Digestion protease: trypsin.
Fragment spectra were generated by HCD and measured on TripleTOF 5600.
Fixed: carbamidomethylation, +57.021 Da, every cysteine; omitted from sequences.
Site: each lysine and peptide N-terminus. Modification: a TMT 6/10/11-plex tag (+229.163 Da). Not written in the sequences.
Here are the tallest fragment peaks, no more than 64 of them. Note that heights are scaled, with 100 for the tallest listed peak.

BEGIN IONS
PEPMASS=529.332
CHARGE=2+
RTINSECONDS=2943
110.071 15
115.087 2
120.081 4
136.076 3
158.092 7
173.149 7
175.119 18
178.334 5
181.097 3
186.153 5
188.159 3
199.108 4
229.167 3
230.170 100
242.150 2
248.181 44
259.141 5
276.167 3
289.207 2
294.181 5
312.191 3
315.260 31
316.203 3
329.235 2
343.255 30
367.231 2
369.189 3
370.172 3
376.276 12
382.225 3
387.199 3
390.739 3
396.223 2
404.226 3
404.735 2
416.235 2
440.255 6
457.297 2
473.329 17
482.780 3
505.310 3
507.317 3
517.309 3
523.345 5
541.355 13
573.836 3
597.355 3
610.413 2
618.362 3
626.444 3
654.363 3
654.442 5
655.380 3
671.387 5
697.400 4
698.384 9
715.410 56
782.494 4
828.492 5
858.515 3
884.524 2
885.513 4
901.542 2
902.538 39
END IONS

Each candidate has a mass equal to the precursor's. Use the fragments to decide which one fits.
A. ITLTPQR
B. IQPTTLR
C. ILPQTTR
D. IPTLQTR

Option D. Counting the matched b and y ions gives 3 for A, 4 for B, 5 for C and 10 for D.

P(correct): 0.99
Marked peaks:
* 158.092 = y1-NH3
* 175.119 = y1
* 230.170 = whole tag
* 259.141 = y2-NH3
* 276.167 = y2
* 294.181 = internal PTL-H2O
* 312.191 = internal PTL
* 315.260 = a1
* 343.255 = b1
* 387.199 = y3-NH3
* 404.226 = y3
* 517.309 = y4
* 523.345 = b3-H2O
* 541.355 = b3
* 618.362 = y5
* 626.444 = a4
* 654.442 = b4
* 697.400 = y6-H2O
* 698.384 = y6-NH3
* 715.410 = y6
* 782.494 = b5